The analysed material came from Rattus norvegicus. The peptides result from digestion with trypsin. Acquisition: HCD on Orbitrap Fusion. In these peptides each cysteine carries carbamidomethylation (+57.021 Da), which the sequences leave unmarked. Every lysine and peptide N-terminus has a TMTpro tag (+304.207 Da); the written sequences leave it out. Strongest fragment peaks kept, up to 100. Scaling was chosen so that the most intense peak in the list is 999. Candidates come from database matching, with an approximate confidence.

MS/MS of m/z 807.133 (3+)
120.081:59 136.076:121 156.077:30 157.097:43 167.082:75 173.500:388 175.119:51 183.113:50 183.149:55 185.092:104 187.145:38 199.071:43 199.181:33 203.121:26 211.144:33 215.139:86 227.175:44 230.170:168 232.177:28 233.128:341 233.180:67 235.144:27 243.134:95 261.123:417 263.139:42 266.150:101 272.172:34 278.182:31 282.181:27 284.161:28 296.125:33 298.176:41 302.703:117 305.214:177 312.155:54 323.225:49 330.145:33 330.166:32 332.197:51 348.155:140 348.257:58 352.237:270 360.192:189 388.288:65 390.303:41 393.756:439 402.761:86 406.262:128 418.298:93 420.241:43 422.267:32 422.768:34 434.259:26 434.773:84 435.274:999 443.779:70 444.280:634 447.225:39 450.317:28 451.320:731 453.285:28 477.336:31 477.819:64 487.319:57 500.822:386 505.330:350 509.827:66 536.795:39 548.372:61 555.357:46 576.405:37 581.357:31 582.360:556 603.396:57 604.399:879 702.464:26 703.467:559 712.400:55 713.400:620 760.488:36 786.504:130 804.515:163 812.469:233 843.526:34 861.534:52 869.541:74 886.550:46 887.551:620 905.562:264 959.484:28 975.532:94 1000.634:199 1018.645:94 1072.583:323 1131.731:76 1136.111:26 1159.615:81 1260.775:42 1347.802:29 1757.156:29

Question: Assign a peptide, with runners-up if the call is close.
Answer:
#1 TVVVTTILESPYVMMK [0.99]

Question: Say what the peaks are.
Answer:
| m/z | ion |
|---|---|
| 136.076 | Imm-Y |
| 157.097 | int(SP-CO) |
| 167.082 | int(SP-H2O) |
| 185.092 | int(SP) |
| 187.145 | int(TI-CO) |
| 199.181 | int(IL-CO) |
| 215.139 | int(TI) |
| 227.175 | int(IL) |
| 233.128 | int(PY-CO) |
| 235.144 | int(YV-CO) |
| 243.134 | int(LE) |
| 261.123 | int(PY) |
| 263.139 | int(YV) |
| 305.214 | tag ion |
| 312.155 | int(LES-H2O) |
| 330.145 | int(SPY-H2O) |
| 330.166 | int(LES) |
| 348.155 | int(SPY) |
| 360.192 | int(PYV) |
| 406.262 | b1 |
| 447.225 | int(SPYV) |
| 451.320 | y1 |
| 477.336 | a2 |
| 487.319 | b2-H2O |
| 505.330 | b2 |
| 536.795 | y6²⁺ |
| 576.405 | a3 |
| 582.360 | y2 |
| 604.399 | b3 |
| 703.467 | b4 |
| 713.400 | y3 |
| 786.504 | b5-H2O |
| 804.515 | b5 |
| 812.469 | y4 |
| 887.551 | b6-H2O |
| 905.562 | b6 |
| 975.532 | y5 |
| 1000.634 | b7-H2O |
| 1018.645 | b7 |
| 1072.583 | y6 |
| 1131.731 | b8 |
| 1159.615 | y7 |
| 1260.775 | b9 |
| 1347.802 | b10 |

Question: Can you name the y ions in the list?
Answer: y1, y2, y3, y4, y5, y6 and y7.

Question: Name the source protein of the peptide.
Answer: Glutamate receptor 2 (Gria2, P19491), residues 415 to 430.